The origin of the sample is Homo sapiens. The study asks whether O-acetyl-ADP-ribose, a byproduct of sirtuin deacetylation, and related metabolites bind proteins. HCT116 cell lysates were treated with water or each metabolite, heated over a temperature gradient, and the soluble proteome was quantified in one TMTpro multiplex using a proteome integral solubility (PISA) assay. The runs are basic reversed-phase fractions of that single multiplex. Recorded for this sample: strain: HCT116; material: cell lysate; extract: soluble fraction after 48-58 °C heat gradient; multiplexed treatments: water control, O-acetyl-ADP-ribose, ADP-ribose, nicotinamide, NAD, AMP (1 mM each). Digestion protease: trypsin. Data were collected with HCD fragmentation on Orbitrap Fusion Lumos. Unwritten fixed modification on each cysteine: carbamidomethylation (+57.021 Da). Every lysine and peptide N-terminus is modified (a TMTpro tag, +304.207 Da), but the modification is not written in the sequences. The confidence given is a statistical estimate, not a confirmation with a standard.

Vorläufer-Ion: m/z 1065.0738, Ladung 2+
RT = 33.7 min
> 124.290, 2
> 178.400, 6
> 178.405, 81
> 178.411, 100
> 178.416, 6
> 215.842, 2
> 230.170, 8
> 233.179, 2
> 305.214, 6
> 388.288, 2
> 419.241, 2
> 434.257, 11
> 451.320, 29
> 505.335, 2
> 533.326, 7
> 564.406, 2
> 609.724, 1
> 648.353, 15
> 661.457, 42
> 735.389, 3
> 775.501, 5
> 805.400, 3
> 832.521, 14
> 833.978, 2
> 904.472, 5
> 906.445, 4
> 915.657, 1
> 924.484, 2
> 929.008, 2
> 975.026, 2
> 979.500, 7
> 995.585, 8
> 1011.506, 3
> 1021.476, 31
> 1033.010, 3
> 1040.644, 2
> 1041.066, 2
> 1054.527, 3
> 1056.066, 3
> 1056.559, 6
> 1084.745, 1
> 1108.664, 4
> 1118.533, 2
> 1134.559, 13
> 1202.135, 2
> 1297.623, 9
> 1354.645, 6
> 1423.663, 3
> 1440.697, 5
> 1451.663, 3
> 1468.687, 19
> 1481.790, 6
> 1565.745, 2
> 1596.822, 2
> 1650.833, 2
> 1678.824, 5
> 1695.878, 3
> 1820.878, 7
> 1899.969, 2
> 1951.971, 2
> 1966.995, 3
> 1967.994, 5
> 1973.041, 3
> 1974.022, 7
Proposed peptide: EVDSGNDIYGNPIK, high
Modified residues: only the fixed ones | Bonds covered: 12 of 13 | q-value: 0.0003 | Residues whose order the peaks leave open: G5-N6
Fragment matches: y3 = 661.457, b7 = 1021.476, y1 = 451.320, b11 = 1468.687, b3 = 648.353, y5 = 832.521, b8 = 1134.559, b1 = 434.257, b9 = 1297.623, y6 = 995.585, b2 = 533.326, y11 = 1481.790, intact tag = 305.214, precursor-NH3++ = 1056.559, b10 = 1354.645, y4 = 775.501, b13 = 1678.824, a11 = 1440.697, y7 = 1108.664, b6 = 906.445, b11-NH3 = 1451.663, precursor-H2O++ = 1056.066, b4 = 735.389, y13 = 1695.878, y2 = 564.406, b12 = 1565.745, a13 = 1650.833, y12 = 1596.822, a2 = 505.335